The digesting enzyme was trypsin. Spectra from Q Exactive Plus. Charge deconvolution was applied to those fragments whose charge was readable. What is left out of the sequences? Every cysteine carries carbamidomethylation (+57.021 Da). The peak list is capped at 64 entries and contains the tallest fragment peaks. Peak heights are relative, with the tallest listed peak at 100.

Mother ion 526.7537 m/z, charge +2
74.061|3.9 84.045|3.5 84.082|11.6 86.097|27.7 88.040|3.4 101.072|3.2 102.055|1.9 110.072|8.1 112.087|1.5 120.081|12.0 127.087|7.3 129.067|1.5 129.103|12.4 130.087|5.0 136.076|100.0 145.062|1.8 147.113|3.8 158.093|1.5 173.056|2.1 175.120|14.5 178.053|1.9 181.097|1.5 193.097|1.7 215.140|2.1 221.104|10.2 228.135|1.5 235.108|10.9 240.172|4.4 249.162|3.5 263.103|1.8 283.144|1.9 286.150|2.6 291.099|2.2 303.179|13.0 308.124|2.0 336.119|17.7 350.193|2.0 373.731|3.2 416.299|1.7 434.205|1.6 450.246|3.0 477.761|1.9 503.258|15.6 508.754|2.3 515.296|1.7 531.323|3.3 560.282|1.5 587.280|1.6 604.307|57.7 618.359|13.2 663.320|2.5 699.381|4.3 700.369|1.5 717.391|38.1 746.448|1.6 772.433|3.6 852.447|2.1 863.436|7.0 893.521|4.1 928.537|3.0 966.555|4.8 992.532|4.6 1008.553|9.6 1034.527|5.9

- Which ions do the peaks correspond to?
  175.120 y1 +R, 303.179 y2 +Q, 503.258 y4 +AE, 604.307 y5 +T, 717.391 y6 +L, 173.056 b2 +N[+0.9840]G, 336.119 b3 +Y, 158.093 y1-NH3, 286.150 y2-NH3, 587.280 y5-NH3, 699.381 y6-H2O, 700.369 y6-NH3, 350.193 y6-H2O++, 863.436 y7-NH3, 88.040 a1, 145.062 a2, 308.124 a3, 215.140 internal LT, 74.061 imm. T, 84.045 imm. E-H2O, 86.097 imm. L/I, 101.072 imm. Q, 102.055 imm. E, 112.087 imm. R-NH3, 136.076 imm. Y

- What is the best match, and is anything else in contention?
  N[+0.9840]GYLTAEQR, 0.98